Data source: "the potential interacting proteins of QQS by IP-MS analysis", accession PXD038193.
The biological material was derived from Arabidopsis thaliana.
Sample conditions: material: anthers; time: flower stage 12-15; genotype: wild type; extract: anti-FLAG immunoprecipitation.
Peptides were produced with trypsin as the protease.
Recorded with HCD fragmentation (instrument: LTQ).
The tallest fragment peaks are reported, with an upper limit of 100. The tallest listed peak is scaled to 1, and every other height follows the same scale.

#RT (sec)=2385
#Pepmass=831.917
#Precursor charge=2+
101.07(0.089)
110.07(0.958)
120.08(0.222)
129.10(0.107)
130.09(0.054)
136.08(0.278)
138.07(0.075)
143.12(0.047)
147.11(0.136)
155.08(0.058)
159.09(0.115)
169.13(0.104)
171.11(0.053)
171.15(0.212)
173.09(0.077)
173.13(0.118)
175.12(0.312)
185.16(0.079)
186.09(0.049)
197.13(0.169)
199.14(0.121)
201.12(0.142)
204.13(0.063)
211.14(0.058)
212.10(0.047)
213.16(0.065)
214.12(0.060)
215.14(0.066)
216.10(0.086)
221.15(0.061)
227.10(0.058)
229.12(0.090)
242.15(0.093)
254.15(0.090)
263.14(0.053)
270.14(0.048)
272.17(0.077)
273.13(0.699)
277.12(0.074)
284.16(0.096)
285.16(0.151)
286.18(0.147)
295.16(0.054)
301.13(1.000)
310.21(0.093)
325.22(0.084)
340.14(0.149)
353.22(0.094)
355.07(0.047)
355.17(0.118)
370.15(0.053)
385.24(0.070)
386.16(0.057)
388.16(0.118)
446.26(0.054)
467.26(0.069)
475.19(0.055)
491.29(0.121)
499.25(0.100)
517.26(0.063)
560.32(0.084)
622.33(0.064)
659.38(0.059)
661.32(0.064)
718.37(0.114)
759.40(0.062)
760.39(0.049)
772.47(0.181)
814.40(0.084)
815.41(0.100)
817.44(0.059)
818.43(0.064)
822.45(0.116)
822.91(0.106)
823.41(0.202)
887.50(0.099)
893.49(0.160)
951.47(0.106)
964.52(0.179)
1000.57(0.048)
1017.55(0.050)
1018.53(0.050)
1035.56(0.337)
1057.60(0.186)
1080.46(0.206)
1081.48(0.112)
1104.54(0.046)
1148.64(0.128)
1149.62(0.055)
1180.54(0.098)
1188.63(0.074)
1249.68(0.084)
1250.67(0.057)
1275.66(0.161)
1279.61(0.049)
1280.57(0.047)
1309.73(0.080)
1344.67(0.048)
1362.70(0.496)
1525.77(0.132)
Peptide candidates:
#1 HYSSMGLDLVNGTIR (near certain)
Formula: C71H115N21O23S | Calculated monoisotopic mass: 1661.8195 Da | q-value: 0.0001 | Precursor neutral mass: 1661.819 Da
Interpreted peaks: 110.07 [imm H], 136.08 [imm Y], 143.12 [GL-CO internal], 171.11 [GL internal], 175.12 [y(1)], 185.16 [LV-CO internal], 197.13 [TI-H2O internal], 201.12 [LD-CO internal], 213.16 [LV internal], 214.12 [VN internal], 215.14 [TI internal], 229.12 [LD internal], 273.13 [a(2)], 301.13 [b(2)], 370.15 [b(3)-H2O], 388.16 [b(3)], 475.19 [b(4)], 560.32 [y(5)], 659.38 [y(6)], 772.47 [y(7)], 822.91 [p-H2O(2+)], 823.41 [p-NH3(2+)], 887.50 [y(8)], 1000.57 [y(9)], 1057.60 [y(10)], 1188.63 [y(11)], 1275.66 [y(12)], 1344.67 [y(13)-H2O], 1362.70 [y(13)], 1525.77 [y(14)]